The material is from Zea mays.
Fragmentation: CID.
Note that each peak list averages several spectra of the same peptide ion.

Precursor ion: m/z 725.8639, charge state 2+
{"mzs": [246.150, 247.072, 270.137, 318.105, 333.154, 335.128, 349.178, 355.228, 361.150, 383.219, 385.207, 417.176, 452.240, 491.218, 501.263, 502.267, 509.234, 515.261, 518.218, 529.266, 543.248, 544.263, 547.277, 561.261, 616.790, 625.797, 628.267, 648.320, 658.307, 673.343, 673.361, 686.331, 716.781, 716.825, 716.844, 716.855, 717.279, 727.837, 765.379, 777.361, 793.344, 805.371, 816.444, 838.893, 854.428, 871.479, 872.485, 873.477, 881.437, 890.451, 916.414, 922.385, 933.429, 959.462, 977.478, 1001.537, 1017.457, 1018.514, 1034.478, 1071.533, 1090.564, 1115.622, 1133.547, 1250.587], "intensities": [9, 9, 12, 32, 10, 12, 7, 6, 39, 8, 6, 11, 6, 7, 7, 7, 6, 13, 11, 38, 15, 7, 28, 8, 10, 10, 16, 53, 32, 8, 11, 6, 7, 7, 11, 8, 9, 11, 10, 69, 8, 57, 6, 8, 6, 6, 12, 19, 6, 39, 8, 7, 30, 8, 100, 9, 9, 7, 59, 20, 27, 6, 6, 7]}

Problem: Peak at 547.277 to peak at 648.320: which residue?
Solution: The spacing comes out at 101.043. That corresponds to threonine (T), residue mass 101.048.

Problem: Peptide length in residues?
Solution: 13 residues in total.

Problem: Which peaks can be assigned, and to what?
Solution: 349.178 = y3 +SSR; 547.277 = y5 +PT; 648.320 = y6 +T; 777.361 = y7 +E; 890.451 = y8 +L; 977.478 = y9 +S; 1090.564 = y10 +I; 1250.587 = y11 +C[+57.0215]; 625.797 = y11 2+; 361.150 = b3 +SLC[+57.0215]; 561.261 = b5 +IS; 529.266 = y5-H2O; 959.462 = y9-H2O; 616.790 = y11-H2O 2+; 673.343 = y12-H2O 2+; 543.248 = b5-H2O; 333.154 = a3; 716.855 = prec-H2O 2+

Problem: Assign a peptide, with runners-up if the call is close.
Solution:
  SLC[+57.0215]ISLETPTSSR, high, 99%

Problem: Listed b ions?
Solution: b3 and b5.